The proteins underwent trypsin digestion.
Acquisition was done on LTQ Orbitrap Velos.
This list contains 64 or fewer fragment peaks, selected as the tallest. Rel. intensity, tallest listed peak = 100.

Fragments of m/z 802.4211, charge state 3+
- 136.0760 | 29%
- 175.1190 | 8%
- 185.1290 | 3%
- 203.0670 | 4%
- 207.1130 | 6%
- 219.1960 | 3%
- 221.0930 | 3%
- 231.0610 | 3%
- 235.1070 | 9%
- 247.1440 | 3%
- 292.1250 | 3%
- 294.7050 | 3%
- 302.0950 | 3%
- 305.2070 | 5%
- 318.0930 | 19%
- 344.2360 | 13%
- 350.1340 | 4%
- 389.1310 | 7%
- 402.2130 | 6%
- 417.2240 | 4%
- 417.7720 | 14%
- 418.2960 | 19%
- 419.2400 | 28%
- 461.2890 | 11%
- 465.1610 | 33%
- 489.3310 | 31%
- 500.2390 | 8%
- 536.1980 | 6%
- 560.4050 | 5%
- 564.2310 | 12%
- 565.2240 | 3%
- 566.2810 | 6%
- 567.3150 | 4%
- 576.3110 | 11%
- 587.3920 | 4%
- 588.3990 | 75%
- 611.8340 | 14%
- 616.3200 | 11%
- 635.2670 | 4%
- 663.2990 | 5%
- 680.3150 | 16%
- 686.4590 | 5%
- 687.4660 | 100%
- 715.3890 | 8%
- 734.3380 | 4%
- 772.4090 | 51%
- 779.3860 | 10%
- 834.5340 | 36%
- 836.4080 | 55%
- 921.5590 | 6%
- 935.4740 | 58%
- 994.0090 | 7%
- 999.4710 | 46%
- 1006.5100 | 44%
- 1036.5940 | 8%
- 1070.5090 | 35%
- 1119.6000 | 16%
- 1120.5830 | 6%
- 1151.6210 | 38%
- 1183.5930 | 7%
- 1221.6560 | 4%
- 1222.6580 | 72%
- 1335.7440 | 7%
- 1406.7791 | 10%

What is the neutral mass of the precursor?
2404.241 Da, from (m/z − 1.00728) × 3.

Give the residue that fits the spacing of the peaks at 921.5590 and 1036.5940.
The residue mass of aspartate (D) is 115.0269, which matches the gap of 115.0350.

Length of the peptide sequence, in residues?
Number of residues: 19.

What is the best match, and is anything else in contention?
[iTRAQ8plex]-LAVVFSDDALAYGVNM[Oxidation]PFR
Assignment confidence: 99%

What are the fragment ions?
imm Y 136.0760, y1 175.1190, internal AL 185.1290, internal SD 203.0670, internal FS-CO 207.1130, internal YG 221.0930, internal DD 231.0610, internal FS 235.1070, internal VF 247.1440, internal DDA 302.0950, internal SDD 318.0930, internal FSD 350.1340, internal SDDA 389.1310, y3-NH3 402.2130, b1 418.2960, y3 419.2400, internal FSDD 465.1610, b2 489.3310, y8 2+ 500.2390, a3 560.4050, y4 566.2810, b3 588.3990, y5-CH4SO 616.3200, y5-NH3 663.2990, y5 680.3150, b4 687.4660, y6-CH4SO 715.3890, y13-NH3 2+ 734.3380, y7-CH4SO 772.4090, y6 779.3860, b5 834.5340, y7 836.4080, b6 921.5590, y8-CH4SO 935.4740, y8 999.4710, y9-CH4SO 1006.5100, b7 1036.5940, y9 1070.5090, y10-CH4SO 1119.6000, b8 1151.6210, y10 1183.5930, b9 1222.6580, b10 1335.7440, b11 1406.7791